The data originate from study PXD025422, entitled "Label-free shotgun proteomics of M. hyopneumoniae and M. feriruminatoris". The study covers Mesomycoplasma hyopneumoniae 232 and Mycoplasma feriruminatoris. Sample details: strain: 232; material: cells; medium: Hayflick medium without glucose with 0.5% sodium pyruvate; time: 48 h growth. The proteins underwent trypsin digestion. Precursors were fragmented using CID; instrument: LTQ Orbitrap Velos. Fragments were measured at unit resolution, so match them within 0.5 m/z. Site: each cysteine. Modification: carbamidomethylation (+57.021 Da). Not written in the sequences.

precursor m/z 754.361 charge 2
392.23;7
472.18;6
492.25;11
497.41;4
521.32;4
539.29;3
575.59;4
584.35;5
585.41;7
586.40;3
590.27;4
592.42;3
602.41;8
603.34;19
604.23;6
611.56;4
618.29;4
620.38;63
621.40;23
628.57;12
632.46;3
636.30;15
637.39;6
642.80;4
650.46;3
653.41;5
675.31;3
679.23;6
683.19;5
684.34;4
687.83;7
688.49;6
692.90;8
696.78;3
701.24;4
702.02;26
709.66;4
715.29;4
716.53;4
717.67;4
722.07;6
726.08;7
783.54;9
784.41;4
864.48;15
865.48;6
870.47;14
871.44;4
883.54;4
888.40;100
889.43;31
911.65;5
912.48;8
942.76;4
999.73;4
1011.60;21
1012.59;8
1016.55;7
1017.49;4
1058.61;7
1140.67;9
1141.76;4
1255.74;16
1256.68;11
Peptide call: KYSLQPFFEDFS
Confidence: 99%
Mods: none
Formula: C73H98N14O21
Calculated mass: 1506.7031 Da
Share of listed intensity explained: 68%
Cleavages seen: 7 of 11
Protein's organism: Mesomycoplasma hyopneumoniae
Peak labels: b4 = 492.25; a5 = 592.42; b5-H2O = 602.41; b5-NH3 = 603.34; b5-NH3 M+1 = 604.23; b5 = 620.38; b5 M+1 = 621.40; b10(2+) = 628.57; b11-H2O(2+) = 692.90; b11(2+) = 702.02; b7 = 864.48; b7 M+1 = 865.48; y7-H2O = 870.47; y7-H2O M+1 = 871.44; y7 = 888.40; y7 M+1 = 889.43; b8 = 1011.60; b8 M+1 = 1012.59; y8 = 1016.55; y8 M+1 = 1017.49; b9 = 1140.67; b9 M+1 = 1141.76; b10 = 1255.74; b10 M+1 = 1256.68